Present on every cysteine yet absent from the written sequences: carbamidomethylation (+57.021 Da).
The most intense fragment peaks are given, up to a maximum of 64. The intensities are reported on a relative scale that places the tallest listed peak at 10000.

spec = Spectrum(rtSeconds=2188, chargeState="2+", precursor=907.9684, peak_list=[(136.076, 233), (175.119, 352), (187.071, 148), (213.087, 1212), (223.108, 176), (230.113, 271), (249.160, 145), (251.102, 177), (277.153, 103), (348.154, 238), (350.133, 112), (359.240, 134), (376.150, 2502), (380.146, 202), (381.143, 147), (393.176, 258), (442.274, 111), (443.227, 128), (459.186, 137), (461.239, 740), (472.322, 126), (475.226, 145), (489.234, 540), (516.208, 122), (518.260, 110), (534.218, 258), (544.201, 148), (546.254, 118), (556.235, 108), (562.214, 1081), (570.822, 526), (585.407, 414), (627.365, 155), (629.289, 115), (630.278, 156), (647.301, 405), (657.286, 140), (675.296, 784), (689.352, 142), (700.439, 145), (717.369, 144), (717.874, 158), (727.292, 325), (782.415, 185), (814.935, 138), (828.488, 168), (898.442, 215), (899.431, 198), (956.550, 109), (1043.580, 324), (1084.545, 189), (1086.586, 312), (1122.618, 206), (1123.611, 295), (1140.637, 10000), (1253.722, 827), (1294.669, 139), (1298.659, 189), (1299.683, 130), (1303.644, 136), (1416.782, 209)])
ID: GEPDYIPSQQDILLAR [0.99]
PTMs: none; Molecular formula: C80H127N21O27; Mass error: +0.7 ppm; Source protein: Guanine nucleotide-binding protein subunit alpha-13 (GNA13, Q14344); Protein's organism: Homo sapiens; Observed mass: 1813.922 Da
Explained peaks:
136.08 → Y immonium
175.12 → y1
187.07 → b2
213.09 → int. PD
249.16 → int. YI-28
277.15 → int. YI
359.24 → y3
376.15 → int. PDY
381.14 → b4-18
459.19 → int. SQQD
461.24 → int. YIPS
472.32 → y4
489.23 → int. PDYI
534.22 → a5
544.20 → b5-18
556.24 → int. PSQQD
562.21 → b5
570.82 → y10^2
585.41 → y5
627.37 → y11^2
647.30 → a6
657.29 → b6-18
675.30 → b6
700.44 → y6
814.94 → y14^2
828.49 → y7
956.55 → y8
1043.58 → y9
1122.62 → y10-18
1123.61 → y10-17
1140.64 → y10
1253.72 → y11
1416.78 → y12

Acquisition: The sample under study is from Homo sapiens. Sample conditions: run type: fraction series; strain: MHCC97H; material: cells; health: hepatocellular carcinoma; method: Q Exactive, data-dependent LC-MS/MS; fraction: fraction 2. Fragment ions were generated by HCD.